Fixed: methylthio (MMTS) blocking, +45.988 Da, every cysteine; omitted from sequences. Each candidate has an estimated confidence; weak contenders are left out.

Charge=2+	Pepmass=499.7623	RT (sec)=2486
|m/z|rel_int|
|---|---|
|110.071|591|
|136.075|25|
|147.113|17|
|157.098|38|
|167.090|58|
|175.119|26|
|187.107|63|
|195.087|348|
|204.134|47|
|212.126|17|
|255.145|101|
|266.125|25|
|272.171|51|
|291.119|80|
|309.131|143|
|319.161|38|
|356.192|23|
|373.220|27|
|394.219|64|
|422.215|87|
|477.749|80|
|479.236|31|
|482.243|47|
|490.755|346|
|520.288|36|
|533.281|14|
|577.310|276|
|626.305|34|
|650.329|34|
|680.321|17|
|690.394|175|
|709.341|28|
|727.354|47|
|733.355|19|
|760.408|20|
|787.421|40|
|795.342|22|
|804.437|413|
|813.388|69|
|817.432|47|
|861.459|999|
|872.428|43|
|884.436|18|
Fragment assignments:
  175.12 y1
  272.17 y2
  373.22 y3
  520.29 y4
  577.31 y5
  690.39 y6
  804.44 y7
  861.46 y8
  195.09 b2
  309.13 b3
  422.22 b4
  479.24 b5
  626.31 b6
  727.35 b7
  255.15 y2-NH3
  356.19 y3-NH3
  291.12 b3-H2O
  709.34 b7-H2O
  394.22 a4
  490.76 precursor-H2O(2+)
  110.07 H immonium
What it could be:
1) HGNLGFTPR [very high, 99%]
Modifications: none | Elemental formula: C44H67N15O12 | Calculated mass: 997.5094 Da | Matched intensity: 83% | Cleavages seen: 8 of 8 | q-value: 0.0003 | Observed mass: 997.510 Da | Order taken from the database: none

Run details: Enzyme: trypsin. Mass spectrometer: LTQ Orbitrap Elite.